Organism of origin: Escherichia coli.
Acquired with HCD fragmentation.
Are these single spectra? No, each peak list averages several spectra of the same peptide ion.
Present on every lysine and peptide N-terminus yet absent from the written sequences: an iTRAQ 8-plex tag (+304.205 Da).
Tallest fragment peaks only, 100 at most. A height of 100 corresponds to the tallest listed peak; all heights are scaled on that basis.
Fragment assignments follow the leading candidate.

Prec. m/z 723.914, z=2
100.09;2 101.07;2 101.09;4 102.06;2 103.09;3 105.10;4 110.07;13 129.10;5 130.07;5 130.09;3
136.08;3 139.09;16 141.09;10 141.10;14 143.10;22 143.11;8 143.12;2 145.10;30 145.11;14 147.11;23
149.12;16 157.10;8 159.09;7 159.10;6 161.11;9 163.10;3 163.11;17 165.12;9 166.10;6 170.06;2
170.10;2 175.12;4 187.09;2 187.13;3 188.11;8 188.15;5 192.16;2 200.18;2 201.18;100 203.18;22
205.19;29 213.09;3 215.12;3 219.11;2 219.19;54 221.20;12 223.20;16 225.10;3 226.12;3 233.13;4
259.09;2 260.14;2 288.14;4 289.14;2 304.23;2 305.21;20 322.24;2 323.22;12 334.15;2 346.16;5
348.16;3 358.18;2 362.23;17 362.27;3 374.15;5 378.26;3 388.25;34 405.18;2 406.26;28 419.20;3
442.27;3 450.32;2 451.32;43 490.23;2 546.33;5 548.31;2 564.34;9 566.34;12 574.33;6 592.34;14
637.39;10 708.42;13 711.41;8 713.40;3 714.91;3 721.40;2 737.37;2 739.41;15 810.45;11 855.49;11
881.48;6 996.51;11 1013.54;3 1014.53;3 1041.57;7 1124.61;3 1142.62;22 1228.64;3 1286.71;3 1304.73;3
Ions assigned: 451.32 [y1]; 566.34 [y2]; 637.39 [y3]; 708.42 [y4]; 855.49 [y5]; 1041.57 [y6]; 406.26 [b1]; 592.34 [b2]; 739.41 [b3]; 810.45 [b4]; 881.48 [b5]; 996.51 [b6]; 574.33 [b2-18]; 721.40 [b3-18]; 378.26 [a1]; 564.34 [a2]; 711.41 [a3]; 714.91 [prec-18(2+)]; 159.09 [Imm-W]; 305.21 [intact tag]
Hits:
* TWFAADK | very high
PTMs: only the fixed ones
Monoisotopic mass: 1445.8128 Da
Order not shown by the fragments: none